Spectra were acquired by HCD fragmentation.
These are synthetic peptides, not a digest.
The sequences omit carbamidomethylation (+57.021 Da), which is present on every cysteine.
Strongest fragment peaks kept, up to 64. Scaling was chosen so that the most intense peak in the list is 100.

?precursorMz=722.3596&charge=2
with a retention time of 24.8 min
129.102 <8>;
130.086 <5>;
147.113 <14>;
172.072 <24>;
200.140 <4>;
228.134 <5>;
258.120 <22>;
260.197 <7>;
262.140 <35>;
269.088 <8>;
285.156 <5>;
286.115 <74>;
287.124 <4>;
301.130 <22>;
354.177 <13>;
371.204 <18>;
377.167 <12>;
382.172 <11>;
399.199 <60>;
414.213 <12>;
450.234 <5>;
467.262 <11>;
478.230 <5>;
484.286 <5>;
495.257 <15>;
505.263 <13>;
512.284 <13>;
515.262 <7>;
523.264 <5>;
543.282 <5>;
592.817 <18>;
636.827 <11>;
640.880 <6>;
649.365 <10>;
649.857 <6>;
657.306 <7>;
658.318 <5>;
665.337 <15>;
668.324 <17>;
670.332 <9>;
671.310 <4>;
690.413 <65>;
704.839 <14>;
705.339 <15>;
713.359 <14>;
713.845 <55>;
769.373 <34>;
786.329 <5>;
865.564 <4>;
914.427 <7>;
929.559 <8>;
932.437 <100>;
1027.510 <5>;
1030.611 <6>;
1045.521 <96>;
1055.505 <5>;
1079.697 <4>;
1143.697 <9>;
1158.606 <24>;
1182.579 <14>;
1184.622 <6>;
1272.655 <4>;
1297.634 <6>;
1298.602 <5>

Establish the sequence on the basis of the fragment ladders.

Precursor neutral mass is 1442.705 Da (m/z 722.3596, charge state 2+).

Stepping through the y ions from the C-terminus, beginning from water plus a proton (19.018):
y1 147.113: +128.095 = K
y2 262.140: +115.027 = D
y3 377.167: +115.027 = D
y4 505.263: +128.096 = K
y5 668.324: +163.061 = Y
y6 769.373: +101.049 = T
y7 932.437: +163.064 = Y
y8 1045.521: +113.084 = L/I
y9 1158.606: +113.085 = L/I
y10 1272.655: +114.049 = N
From: last y ion; to: whole peptide (MH+); difference: 171.06 = maybe G + N; order not shown

b ions, from the N-terminus, starting at a proton (1.007):
b2 172.072: +171.065 = maybe G + N; order not shown
b3 286.115: +114.043 = N
b4 399.199: +113.084 = L/I
b5 512.284: +113.085 = L/I
b(n) 1182.579: +670.295 = a stretch that the mass alone does not identify
Delta mass, final b ion to full peptide (MH+ minus water): 243.12 = maybe D + K, or R + S; order not shown

Together the steps give [171.065]NLLYTYKDDK, with each open stretch written as its mass. L is written for L/I.

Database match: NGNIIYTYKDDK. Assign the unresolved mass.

- NG: calculated 171.064, observed 171.065
Calculated mass 1442.704 Da; observed 1442.705 Da.

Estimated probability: 0.99
Annotation:
129.102: y1-H2O+
130.086: y1-NH3+
147.113: y1+
172.072: b2+
200.140: NI-CO internal
228.134: NI internal
258.120: a3+
262.140: y2+
269.088: b3-NH3+
285.156: GNI internal
286.115: b3+
371.204: a4+
377.167: y3+
382.172: b4-NH3+
399.199: b4+
484.286: a5+
495.257: b5-NH3+
505.263: y4+
512.284: b5+
523.264: y8++
636.827: y10++
658.318: b6-NH3+
665.337: y11++
668.324: y5+
713.359: precursor-H2O++
713.845: precursor-NH3++
769.373: y6+
914.427: y7-H2O+
932.437: y7+
1027.510: y8-H2O+
1045.521: y8+
1158.606: y9+
1182.579: b10+
1272.655: y10+